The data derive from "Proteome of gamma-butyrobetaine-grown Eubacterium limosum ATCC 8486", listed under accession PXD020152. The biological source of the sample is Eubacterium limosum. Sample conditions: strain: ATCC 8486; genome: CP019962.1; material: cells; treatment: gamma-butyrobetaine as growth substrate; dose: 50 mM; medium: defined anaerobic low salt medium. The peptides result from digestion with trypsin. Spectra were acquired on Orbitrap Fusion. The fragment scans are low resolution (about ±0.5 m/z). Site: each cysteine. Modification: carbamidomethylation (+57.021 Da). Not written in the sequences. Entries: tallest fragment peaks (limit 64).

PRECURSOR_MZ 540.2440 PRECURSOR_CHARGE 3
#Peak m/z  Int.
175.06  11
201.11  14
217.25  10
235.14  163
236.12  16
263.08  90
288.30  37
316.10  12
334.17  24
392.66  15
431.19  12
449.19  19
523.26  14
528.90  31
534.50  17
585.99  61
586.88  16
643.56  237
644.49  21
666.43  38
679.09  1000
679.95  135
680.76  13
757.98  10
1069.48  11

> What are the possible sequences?
DFADCLIEDHDIR
Confidence: near certain
Alternatives: none

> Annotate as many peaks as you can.
y2 (288.30), y9^2 (585.99), y10^2 (643.56), y11^2 (679.09), b2 (263.08), b3 (334.17), b4 (449.19), b11^2 (666.43), a2 (235.14)

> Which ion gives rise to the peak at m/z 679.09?
m/z 679.09 = y11^2; the last 11 residues (ADCLIEDHDIR), charge 2+.

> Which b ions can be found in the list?
b2, b3, b4 and b11.

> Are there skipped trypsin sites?
No missed cleavages.